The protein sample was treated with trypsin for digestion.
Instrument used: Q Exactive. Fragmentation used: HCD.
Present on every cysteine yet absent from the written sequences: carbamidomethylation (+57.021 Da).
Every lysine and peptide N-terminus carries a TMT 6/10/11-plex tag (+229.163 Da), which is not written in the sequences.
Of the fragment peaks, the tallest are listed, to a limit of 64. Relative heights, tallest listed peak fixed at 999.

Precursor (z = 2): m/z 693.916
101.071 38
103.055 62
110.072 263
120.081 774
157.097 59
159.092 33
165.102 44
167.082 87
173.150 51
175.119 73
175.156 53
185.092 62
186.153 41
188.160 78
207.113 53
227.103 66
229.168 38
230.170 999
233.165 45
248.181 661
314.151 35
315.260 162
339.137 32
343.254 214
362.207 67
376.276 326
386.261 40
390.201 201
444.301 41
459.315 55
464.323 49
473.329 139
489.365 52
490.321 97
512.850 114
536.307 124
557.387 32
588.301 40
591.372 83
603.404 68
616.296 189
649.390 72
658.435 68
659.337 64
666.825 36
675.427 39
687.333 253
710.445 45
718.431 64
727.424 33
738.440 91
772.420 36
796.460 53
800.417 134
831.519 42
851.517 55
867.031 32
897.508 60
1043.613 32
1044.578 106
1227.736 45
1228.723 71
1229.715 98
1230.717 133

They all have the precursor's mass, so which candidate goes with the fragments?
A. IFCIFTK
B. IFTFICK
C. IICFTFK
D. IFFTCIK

B - IFTFICK. Matched b and y ions: 5 for A, 11 for B, 3 for C and 8 for D.

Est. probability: 0.99
Assigned peaks: 120.081: immonium F | 230.170: cleaved tag | 315.260: a1 | 343.254: b1 | 362.207: int(TFI) | 376.276: y1 | 490.321: b2 | 536.307: y2 | 591.372: b3 | 649.390: y3 | 710.445: a4 | 738.440: b4 | 796.460: y4 | 851.517: b5 | 897.508: y5 | 1044.578: y6